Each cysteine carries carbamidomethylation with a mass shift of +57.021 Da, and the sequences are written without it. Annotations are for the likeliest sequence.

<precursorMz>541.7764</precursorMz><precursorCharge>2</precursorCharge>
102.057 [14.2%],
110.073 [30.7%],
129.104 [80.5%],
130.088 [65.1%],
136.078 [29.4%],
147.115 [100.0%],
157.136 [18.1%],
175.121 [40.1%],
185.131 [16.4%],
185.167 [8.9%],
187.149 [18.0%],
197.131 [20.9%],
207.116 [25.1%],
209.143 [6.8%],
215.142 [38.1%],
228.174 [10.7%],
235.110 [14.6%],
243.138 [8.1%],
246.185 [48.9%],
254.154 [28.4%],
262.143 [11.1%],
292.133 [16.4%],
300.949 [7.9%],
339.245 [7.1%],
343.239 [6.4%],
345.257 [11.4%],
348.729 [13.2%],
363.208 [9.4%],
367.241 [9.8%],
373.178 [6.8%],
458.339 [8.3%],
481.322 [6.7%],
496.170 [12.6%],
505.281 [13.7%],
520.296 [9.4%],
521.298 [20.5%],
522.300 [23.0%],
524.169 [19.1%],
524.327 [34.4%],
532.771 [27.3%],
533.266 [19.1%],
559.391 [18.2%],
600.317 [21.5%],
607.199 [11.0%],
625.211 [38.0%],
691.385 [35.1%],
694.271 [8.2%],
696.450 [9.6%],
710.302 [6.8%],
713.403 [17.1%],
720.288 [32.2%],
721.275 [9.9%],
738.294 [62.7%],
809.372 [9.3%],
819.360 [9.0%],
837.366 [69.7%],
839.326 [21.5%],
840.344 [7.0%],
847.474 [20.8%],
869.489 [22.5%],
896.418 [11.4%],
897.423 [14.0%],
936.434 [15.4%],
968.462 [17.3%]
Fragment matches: 147.115 y1 +K; 246.185 y2 +V; 345.257 y3 +V; 458.339 y4 +L; 559.391 y5 +T; 696.450 y6 +H; 348.729 y6^2; 625.211 b5; 738.294 b6 +L; 837.366 b7 +V; 936.434 b8 +V; 129.104 y1-18; 130.088 y1-17; 228.174 y2-18; 607.199 b5-18; 720.288 b6-18; 721.275 b6-17; 819.360 b7-18; 710.302 a6; 809.372 a7; 532.771 prec-18^2; 533.266 prec-17^2; 187.149 int(TL-28); 197.131 int(TL-18); 215.142 int(TL); 102.057 E immonium; 110.073 H immonium
Interpretation: CN(-nh3)EHTLVVK
Probability: 75%
Measured neutral mass: 1081.538 Da

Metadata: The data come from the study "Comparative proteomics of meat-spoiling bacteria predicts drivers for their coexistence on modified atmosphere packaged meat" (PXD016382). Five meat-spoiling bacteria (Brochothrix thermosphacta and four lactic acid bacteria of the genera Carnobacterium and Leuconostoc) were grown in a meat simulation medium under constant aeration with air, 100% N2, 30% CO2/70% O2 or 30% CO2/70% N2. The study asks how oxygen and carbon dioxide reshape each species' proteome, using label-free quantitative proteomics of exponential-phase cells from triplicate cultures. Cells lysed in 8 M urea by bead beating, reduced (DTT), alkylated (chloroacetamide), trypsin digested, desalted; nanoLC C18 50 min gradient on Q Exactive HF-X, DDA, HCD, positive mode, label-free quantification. The sample: material: bacterial cells; medium: meat simulation medium; time: exponential growth phase. Digestion: trypsin. Acquisition details: instrument Q Exactive HF-X, fragmentation HCD.